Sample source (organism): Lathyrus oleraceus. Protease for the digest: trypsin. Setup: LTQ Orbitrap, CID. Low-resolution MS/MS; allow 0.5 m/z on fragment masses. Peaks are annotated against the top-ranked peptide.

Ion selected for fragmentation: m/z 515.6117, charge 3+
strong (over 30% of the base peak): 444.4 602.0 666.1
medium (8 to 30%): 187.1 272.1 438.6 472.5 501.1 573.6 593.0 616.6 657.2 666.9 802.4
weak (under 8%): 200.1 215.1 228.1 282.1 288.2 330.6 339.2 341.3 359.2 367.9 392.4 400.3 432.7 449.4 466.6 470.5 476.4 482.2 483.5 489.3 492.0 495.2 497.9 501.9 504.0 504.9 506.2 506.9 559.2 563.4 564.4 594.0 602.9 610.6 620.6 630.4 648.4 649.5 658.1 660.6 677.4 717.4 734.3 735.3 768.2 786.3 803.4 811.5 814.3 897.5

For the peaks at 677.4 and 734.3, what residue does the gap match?
A gap of 56.9 fits glycine (G), residue mass 57.0.

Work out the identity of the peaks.
| m/z | ion |
|---|---|
| 187.1 | a2 |
| 215.1 | b2 |
| 272.1 | y2 |
| 367.9 | y6++ |
| 444.4 | y11+++ |
| 449.4 | y7++ |
| 563.4 | y4 |
| 573.6 | y9++ or b10++ |
| 593.0 | y10-H2O++ |
| 602.0 | y10++ |
| 648.4 | b6 |
| 657.2 | y11-H2O++ or y11-NH3++ |
| 666.1 | y11++ |
| 677.4 | y5 |
| 734.3 | y6 |
| 735.3 | y6 isotope |
| 811.5 | b7 |
| 897.5 | y7 |

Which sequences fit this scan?
TLKGTFYGNYKPR
Confidence: 99%

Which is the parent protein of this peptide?
Alcohol dehydrogenase 1 (P12886, Pisum sativum), residues 317 to 329; the same sequence is also encoded elsewhere (other genes: 7).

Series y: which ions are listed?
y2, y4, y5, y6, y7, y10 and y11.

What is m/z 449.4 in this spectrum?
The peak at m/z 449.4 is assigned to y7++, which represents the last 7 residues (YGNYKPR), charge 2+.

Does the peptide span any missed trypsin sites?
missed=1; after K3.